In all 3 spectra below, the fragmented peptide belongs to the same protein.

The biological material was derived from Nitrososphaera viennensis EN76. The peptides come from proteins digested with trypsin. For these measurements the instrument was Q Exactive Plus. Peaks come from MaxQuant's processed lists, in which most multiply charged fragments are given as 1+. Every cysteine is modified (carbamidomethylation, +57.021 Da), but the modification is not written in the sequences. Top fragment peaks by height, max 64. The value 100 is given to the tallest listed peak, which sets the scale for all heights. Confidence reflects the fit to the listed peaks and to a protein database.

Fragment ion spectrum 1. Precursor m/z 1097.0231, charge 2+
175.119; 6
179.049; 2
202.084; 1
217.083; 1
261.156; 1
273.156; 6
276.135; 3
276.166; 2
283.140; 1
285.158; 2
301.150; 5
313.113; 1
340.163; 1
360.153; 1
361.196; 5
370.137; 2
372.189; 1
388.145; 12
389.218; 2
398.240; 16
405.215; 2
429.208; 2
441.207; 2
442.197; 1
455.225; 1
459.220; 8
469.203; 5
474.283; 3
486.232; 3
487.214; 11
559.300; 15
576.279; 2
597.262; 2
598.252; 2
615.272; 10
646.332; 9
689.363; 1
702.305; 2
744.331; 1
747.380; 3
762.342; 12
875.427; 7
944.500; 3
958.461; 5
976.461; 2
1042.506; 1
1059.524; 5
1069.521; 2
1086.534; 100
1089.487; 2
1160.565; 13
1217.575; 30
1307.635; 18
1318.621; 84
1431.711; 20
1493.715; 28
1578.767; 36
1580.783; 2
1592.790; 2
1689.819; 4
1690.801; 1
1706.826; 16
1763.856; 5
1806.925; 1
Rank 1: N(deam)ASGGVQFITMPNQTSPWTR, probability 98%
Assigned peaks:
| m/z | ion |
|---|---|
| 175.119 | y1 |
| 202.084 | SGG internal |
| 276.135 | QF internal |
| 276.166 | y2 |
| 285.158 | GVQ internal |
| 301.150 | SGGV internal |
| 313.113 | b4-H2O |
| 340.163 | PNQ internal |
| 360.153 | a5 |
| 370.137 | b5-H2O |
| 388.145 | b5 |
| 389.218 | QFI internal |
| 441.207 | PNQT internal |
| 459.220 | a6 |
| 469.203 | b6-H2O |
| 487.214 | b6 |
| 559.300 | y4 |
| 597.262 | b7-H2O |
| 598.252 | b7-NH3 |
| 615.272 | b7 |
| 646.332 | y5 |
| 744.331 | b8-H2O |
| 747.380 | y6 |
| 762.342 | b8 |
| 875.427 | b9 |
| 958.461 | b10-H2O |
| 976.461 | b10 |
| 1069.521 | y9-NH3 |
| 1086.534 | y9 |
| 1089.487 | b11-H2O |
| 1217.575 | y10 |
| 1318.621 | b13 |
| 1431.711 | y12 |
| 1578.767 | y13 |
| 1689.819 | y14-NH3 |
| 1706.826 | y14 |

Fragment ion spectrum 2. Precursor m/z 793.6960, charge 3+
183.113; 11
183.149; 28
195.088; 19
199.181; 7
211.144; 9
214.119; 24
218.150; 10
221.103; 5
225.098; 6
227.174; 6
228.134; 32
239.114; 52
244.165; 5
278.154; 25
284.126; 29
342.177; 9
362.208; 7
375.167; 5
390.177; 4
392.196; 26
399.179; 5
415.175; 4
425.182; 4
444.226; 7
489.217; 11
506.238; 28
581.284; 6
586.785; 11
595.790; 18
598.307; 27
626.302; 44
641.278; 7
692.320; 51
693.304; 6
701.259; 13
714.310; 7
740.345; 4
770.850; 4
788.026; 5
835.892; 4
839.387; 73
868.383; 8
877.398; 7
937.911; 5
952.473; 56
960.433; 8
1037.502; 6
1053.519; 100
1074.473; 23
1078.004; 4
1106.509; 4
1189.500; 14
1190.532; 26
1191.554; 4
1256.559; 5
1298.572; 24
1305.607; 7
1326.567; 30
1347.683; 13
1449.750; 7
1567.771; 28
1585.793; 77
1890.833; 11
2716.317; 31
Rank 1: GAVNFHGGGYNN(deam)HTLFWNNMK, probability 98%
Assigned peaks:
| m/z | ion |
|---|---|
| 195.088 | HG internal |
| 214.119 | VN internal |
| 221.103 | HT-H2O internal |
| 228.134 | b3 |
| 239.114 | HT internal |
| 278.154 | y2 |
| 342.177 | b4 |
| 362.208 | TLF internal |
| 375.167 | y3-NH3 |
| 390.177 | b9-H2O++ |
| 392.196 | y3 |
| 399.179 | NFH internal |
| 415.175 | WNN internal |
| 489.217 | y4-NH3 |
| 506.238 | y4 |
| 586.785 | y9-H2O++ |
| 595.790 | y9++ |
| 598.307 | a6 |
| 626.302 | b6 |
| 692.320 | y5 |
| 714.310 | b14++ |
| 740.345 | b8 |
| 770.850 | b15++ |
| 788.026 | prec-NH3+++ |
| 839.387 | y6 |
| 868.383 | y15-H2O++ |
| 877.398 | y15++ |
| 952.473 | y7 |
| 960.433 | b10 |
| 1053.519 | y8 |
| 1074.473 | b11 |
| 1189.500 | b12 |
| 1298.572 | a13 |
| 1305.607 | y10 |
| 1326.567 | b13 |
| 1890.833 | y16 |

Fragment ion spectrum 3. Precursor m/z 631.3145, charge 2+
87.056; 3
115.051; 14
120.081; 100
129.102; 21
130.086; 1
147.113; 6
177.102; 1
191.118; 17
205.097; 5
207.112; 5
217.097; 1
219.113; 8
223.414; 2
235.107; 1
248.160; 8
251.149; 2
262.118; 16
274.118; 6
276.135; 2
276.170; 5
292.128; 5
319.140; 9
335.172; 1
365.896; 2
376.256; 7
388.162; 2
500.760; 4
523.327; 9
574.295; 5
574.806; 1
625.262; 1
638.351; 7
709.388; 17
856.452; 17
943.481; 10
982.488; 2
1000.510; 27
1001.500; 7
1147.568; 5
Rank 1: (carb)-AFGSFADFKTK, probability 85%; or other, probability 15%
Assigned peaks:
| m/z | ion |
|---|---|
| 87.056 | a1 |
| 115.051 | b1 |
| 120.081 | immonium F |
| 129.102 | y1-H2O |
| 130.086 | y1-NH3 |
| 147.113 | y1 |
| 177.102 | FG-CO internal |
| 191.118 | FA-CO internal |
| 205.097 | FG internal |
| 207.112 | SF-CO internal |
| 217.097 | SF-H2O internal |
| 219.113 | FA internal |
| 235.107 | SF internal |
| 248.160 | y2 |
| 262.118 | b2 |
| 274.118 | FGS-H2O internal |
| 276.170 | FK internal |
| 292.128 | FGS internal |
| 319.140 | b3 |
| 376.256 | y3 |
| 388.162 | b4-H2O |
| 500.760 | y9++ |
| 523.327 | y4 |
| 574.295 | y10++ |
| 638.351 | y5 |
| 709.388 | y6 |
| 856.452 | y7 |
| 943.481 | y8 |
| 1000.510 | y9 |
| 1147.568 | y10 |

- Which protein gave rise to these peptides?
  Superoxide dismutase (sodA, A0A060HP82).

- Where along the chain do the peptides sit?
  GAVNFHGGGYNNHTLFWNNMK (80-100), AFGSFADFKTK (118-128), NASGGVQFITMPNQTSPWTR (147-166).

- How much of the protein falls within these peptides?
  52 of the 215 residues, or 24%.